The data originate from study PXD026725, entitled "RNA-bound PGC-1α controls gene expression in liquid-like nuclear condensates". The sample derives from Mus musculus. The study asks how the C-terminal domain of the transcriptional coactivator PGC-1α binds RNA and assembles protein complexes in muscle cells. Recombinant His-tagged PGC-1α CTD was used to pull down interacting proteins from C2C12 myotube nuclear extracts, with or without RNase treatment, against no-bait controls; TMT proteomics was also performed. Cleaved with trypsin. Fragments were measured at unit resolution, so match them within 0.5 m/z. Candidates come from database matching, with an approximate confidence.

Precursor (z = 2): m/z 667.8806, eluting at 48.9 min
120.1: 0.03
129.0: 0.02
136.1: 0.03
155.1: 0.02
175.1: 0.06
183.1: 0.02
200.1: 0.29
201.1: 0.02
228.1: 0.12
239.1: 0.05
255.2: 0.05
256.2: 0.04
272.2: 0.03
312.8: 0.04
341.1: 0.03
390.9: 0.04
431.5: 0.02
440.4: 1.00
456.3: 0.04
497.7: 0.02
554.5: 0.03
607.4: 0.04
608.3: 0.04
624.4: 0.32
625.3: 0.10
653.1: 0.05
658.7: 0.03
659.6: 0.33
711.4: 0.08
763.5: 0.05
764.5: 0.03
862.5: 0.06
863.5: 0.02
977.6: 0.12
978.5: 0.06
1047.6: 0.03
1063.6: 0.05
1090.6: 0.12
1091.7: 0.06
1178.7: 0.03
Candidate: NILDVRPPASPR
Confidence: almost certain, 99%
Runners-up: n/a
Modified residues: none; Molecular formula: C58H99N19O17; Monoisotopic mass: 1333.7466 Da; Matched intensity: 78%; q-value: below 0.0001; Neutral mass: 1333.747 Da; Order not fixed by the main ion series: N1-I2, P7-S10
Assigned peaks:
120.1: 0.03 none
129.0: 0.02 none
136.1: 0.03 none
155.1: 0.02 none
175.1: 0.06 y1
183.1: 0.02 none
200.1: 0.29 a2
201.1: 0.02 none
228.1: 0.12 b2
239.1: 0.05 none
255.2: 0.05 y2-NH3
256.2: 0.04 none
272.2: 0.03 y2
312.8: 0.04 y6^2
341.1: 0.03 none
390.9: 0.04 y7^2
431.5: 0.02 none
440.4: 1.00 y8^2
456.3: 0.04 b4
497.7: 0.02 y9^2
554.5: 0.03 y10^2
607.4: 0.04 y6-NH3
608.3: 0.04 none
624.4: 0.32 y6
625.3: 0.10 y6 M+1
653.1: 0.05 none
658.7: 0.03 none
659.6: 0.33 none
711.4: 0.08 b6
763.5: 0.05 y7-NH3
764.5: 0.03 y7-NH3 M+1
862.5: 0.06 y8-NH3
863.5: 0.02 y8-NH3 M+1
977.6: 0.12 y9-NH3
978.5: 0.06 y9-NH3 M+1
1047.6: 0.03 none
1063.6: 0.05 b10
1090.6: 0.12 y10-NH3
1091.7: 0.06 y10-NH3 M+1
1178.7: 0.03 none